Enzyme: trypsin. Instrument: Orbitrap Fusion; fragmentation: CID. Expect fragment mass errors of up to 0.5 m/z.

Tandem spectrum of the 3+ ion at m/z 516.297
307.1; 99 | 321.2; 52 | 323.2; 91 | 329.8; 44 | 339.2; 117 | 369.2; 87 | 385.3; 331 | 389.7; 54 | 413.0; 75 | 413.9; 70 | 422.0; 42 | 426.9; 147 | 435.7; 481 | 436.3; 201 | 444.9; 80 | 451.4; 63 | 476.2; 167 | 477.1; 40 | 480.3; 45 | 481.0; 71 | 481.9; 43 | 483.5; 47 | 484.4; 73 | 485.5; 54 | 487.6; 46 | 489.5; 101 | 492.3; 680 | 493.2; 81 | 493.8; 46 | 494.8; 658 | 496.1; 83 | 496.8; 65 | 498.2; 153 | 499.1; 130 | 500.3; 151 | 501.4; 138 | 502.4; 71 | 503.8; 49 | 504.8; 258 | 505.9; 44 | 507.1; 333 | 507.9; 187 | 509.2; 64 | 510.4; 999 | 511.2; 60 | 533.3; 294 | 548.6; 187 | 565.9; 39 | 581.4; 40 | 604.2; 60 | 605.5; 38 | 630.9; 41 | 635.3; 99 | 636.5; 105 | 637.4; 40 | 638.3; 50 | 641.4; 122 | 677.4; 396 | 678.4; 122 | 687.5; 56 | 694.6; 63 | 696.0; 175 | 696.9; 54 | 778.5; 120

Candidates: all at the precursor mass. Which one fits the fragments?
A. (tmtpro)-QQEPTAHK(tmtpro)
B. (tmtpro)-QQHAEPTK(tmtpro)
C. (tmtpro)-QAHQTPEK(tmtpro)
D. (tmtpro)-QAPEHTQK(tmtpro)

C; (tmtpro)-QAHQTPEK(tmtpro).

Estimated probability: 95%
Fragment annotation:
  451.4 y1
  677.4 y3
  339.2 y3^2
  778.5 y4
  389.7 y4^2
  641.4 b3
  385.3 b4^2
  435.7 b5^2
  426.9 b5-18^2
  476.2 a2
  510.4 precursor-18^3
  678.4 y3 M+1